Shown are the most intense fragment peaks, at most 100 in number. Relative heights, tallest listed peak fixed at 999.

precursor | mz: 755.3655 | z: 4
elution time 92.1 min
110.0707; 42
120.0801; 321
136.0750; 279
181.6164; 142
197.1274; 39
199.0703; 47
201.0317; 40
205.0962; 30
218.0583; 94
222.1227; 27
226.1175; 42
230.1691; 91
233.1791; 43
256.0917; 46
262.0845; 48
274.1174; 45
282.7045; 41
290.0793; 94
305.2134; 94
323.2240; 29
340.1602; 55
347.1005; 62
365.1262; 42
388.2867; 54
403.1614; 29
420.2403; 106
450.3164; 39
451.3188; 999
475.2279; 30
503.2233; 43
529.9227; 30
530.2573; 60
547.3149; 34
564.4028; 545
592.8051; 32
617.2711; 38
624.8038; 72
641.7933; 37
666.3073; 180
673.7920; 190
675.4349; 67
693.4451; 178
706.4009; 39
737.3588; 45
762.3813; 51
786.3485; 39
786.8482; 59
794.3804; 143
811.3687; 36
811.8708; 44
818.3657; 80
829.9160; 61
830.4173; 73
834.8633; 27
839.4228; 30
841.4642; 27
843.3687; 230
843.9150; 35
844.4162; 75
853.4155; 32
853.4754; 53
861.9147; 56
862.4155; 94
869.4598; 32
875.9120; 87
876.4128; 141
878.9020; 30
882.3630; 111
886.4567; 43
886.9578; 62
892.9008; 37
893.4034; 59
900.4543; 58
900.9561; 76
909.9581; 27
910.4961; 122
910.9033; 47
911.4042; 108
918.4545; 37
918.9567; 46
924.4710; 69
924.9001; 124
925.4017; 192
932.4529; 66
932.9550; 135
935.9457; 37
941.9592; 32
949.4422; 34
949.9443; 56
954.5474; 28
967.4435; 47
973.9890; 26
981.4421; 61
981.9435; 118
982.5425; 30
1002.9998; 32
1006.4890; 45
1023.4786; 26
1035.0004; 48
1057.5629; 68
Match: [TMTpro]-DMDM[Oxidation]S[Phospho]PLRPQNYLFGC[Carbamidomethyl]ELK[TMTpro]
Confidence in the match: 0.98
Monoisotopic mass: 3017.4347 Da
Mass error: -0.6 ppm
Bond coverage: 12 of 18
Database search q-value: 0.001
Neutral mass: 3017.433 Da
Residues whose order the peaks leave open: M2-D3, M4-R8, P9-Q10
Ion assignments: 120.08 is immonium F | 136.08 is immonium Y | 205.10 is internal FG | 218.06 is internal GC[Carbamidomethyl] | 226.12 is internal PQ | 262.08 is internal C[Carbamidomethyl]E-CO | 282.70 is y2(2+) | 290.08 is internal C[Carbamidomethyl]E | 305.21 is whole tag | 340.16 is internal PQN | 347.10 is internal GC[Carbamidomethyl]E | 365.13 is internal FGC[Carbamidomethyl] | 403.16 is internal C[Carbamidomethyl]EL | 420.24 is b1 | 451.32 is y1 | 503.22 is internal PQNY | 564.40 is y2 | 624.80 is b8-H3PO4(2+) | 666.31 is b3 | 673.79 is b8(2+) | 675.43 is y3-H2O | 693.45 is y3 | 706.40 is internal PLRPQN | 737.36 is b10-H3PO4(2+) | 786.35 is b10(2+) | 786.85 is b10(2+) 13C | 794.38 is b11-H3PO4(2+) | 834.86 is b11-NH3(2+) | 843.37 is b11(2+) | 853.48 is y4 | 875.91 is b12-H3PO4(2+) | 876.41 is b12-H3PO4(2+) 13C | 882.36 is b5-H3PO4 | 910.50 is y5 | 924.90 is b12(2+) | 925.40 is b12(2+) 13C | 932.45 is b13-H3PO4(2+) | 932.96 is b13-H3PO4(2+) 13C | 981.44 is b13(2+) | 981.94 is b13(2+) 13C | 1057.56 is y6

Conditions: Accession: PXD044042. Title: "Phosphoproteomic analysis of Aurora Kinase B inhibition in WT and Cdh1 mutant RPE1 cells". Species sampled: Homo sapiens. The sample: strain: RPE1; material: cells; tmt mix: wild type and Cdh1 mutant, barasertib and untreated. Digestion of the proteins employed trypsin. Data were collected with HCD fragmentation on Orbitrap Eclipse.